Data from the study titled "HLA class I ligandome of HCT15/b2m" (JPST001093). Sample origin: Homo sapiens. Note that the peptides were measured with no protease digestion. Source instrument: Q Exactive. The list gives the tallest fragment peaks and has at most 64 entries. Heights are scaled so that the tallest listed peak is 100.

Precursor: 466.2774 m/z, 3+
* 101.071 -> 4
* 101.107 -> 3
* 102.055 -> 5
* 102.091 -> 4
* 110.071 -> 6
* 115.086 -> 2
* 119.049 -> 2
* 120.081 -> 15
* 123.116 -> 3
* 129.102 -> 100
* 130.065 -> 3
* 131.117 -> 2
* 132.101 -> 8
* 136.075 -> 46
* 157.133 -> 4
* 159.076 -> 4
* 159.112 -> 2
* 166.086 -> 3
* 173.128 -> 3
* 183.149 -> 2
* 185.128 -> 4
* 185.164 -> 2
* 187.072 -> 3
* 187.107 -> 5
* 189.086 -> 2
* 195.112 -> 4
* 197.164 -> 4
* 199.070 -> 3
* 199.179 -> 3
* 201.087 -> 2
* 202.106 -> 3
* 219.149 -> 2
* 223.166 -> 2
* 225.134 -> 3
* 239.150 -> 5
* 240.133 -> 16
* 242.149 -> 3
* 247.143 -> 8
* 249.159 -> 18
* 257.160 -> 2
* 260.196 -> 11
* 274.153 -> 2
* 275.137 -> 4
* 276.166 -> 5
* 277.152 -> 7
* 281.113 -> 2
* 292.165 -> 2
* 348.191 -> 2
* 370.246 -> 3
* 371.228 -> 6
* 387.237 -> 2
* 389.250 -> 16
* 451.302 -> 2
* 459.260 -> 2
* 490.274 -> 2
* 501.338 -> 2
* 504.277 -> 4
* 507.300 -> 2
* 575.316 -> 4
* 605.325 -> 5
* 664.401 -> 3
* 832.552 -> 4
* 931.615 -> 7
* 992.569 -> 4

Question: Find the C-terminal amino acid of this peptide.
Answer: L/I, that is, leucine or isoleucine.

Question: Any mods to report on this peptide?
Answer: The answer is no.

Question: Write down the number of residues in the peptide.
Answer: 11 residues.

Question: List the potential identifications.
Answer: KYLAEKYLQKL - secure, 99%

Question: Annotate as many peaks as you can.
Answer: 101.071 (Q immonium), 101.107 (a1+), 102.055 (E immonium), 132.101 (y1+), 136.075 (Y immonium), 260.196 (y2+), 274.153 (b2-H2O+), 275.137 (b2-NH3+), 292.165 (b2+), 348.191 (internal YLA), 370.246 (y3-H2O+), 371.228 (y3-NH3+), 387.237 (b3-H2O+), 459.260 (b4-NH3+), 501.338 (y4+), 605.325 (b5+), 664.401 (y5+), 992.569 (y8+)

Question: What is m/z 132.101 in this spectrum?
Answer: The ion observed at m/z 132.101 is y1+. It represents the last residue (L), charge 1+.

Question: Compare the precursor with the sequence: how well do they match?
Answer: Theoretical m/z 466.2781; mass error -1.6 ppm.

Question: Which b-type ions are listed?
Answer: b2 and b5.